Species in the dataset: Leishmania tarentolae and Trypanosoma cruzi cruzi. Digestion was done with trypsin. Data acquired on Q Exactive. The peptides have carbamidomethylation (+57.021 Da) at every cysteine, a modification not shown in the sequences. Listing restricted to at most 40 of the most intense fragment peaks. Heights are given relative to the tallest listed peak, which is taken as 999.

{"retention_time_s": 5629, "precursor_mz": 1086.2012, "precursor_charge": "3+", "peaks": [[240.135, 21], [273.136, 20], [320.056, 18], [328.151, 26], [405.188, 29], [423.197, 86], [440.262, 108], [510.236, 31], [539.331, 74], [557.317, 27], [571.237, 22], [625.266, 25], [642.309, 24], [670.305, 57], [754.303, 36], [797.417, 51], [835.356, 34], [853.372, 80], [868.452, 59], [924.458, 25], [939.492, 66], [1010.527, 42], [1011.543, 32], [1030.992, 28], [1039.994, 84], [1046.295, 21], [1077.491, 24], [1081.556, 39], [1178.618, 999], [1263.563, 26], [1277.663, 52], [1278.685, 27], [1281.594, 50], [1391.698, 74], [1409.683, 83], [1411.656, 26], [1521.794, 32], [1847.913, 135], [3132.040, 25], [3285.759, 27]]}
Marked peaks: 440.262 = y4; 539.331 = y5 +V; 797.417 = y7 +EE; 868.452 = y8 +A; 939.492 = y9 +A; 1010.527 = y10 +A; 1081.556 = y11 +A; 1178.618 = y12 +P; 1847.913 = y18; 924.458 = y18^2; 423.197 = b4; 510.236 = b5 +S; 625.266 = b6 +D; 754.303 = b7 +E; 853.372 = b8 +V; 1281.594 = b11 +KNW; 1409.683 = b12 +K; 1039.994 = b18^2; 405.188 = b4-H2O; 835.356 = b8-H2O; 1077.491 = b10-H2O; 1263.563 = b11-H2O; 1030.992 = b18-H2O^2; 240.135 = int(PAA); 328.151 = int(PET); 557.317 = int(KNWK); 571.237 = int(PETEN); 670.305 = int(PETENV)
Assignment: EGVHSDEVKNWKPETENVPAAAAEEVPAPR
Confidence in the match: secure
Mass error: +0.7 ppm
Cleavages seen: 15 of 29
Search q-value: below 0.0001
Protein: Dihydrolipoamide acetyltransferase component of pyruvate dehydrogenase complex (LtaPh_3627200, A0A640KUM4)
Location: 101-130